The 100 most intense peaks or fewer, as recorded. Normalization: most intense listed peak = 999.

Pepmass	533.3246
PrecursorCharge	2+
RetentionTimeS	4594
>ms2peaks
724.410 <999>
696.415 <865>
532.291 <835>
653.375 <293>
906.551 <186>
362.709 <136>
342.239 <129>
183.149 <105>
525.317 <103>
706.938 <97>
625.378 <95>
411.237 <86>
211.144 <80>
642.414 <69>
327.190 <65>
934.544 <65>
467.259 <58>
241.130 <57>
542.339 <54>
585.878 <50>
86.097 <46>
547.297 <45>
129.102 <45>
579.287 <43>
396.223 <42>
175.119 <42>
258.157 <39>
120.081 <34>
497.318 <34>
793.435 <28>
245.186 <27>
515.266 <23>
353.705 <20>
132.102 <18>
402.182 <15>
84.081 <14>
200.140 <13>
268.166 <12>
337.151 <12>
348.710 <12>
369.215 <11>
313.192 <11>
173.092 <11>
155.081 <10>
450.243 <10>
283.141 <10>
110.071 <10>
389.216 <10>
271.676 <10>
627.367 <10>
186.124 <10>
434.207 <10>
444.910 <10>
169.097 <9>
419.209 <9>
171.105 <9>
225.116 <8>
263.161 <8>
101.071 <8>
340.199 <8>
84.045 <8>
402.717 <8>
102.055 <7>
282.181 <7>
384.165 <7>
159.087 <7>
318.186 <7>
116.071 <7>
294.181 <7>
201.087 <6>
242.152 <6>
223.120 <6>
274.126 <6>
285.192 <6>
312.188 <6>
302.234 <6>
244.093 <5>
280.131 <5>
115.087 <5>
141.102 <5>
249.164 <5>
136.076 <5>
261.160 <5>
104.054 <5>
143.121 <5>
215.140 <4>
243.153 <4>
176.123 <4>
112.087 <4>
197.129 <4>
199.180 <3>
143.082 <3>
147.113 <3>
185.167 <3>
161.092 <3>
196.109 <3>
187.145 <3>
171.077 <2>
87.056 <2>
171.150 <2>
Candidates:
1) TRPGLQAPLL, probability 99%
Backbone bonds with an ion: 6 of 9; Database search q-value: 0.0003; Organism: Mus musculus; Termini: one end was not made by the enzyme; Stretches of unproven order: T1-R2, P3-L5
Annotated peaks: 132.102 y1 +L | 245.186 y2 +L | 342.239 y3 +P | 258.157 b2 +TR | 525.317 b5 +PGL | 263.161 b5^2+ | 653.375 b6 +Q | 327.190 b6^2+ | 724.410 b7 +A | 362.709 b7^2+ | 411.237 b8^2+ +P | 934.544 b9 +L | 241.130 b2-NH3 | 318.186 b6-H2O^2+ | 353.705 b7-H2O^2+ | 402.717 b8-NH3^2+ | 497.318 a5 | 625.378 a6 | 696.415 a7 | 906.551 a9 | 141.102 int(AP-CO) | 155.081 int(PG) | 169.097 int(AP) | 183.149 int(PL-CO) | 211.144 int(PL) | 242.152 int(LQ) | 268.166 int(PGL) | 282.181 int(APL) | 396.223 int(PGLQ) | 467.259 int(PGLQA) | 84.045 immonium Q-NH3 | 86.097 immonium L/I | 101.071 immonium Q | 112.087 immonium R-NH3

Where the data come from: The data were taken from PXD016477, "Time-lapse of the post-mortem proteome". The sample was taken from Mus musculus. Experimental condition: strain: CBB6F1; material: mandible (dentary); genotype: wild type; treatment: post-mortem at 21 °C; time: 24 h post-mortem. Protease: trypsin. Instrument = Q Exactive.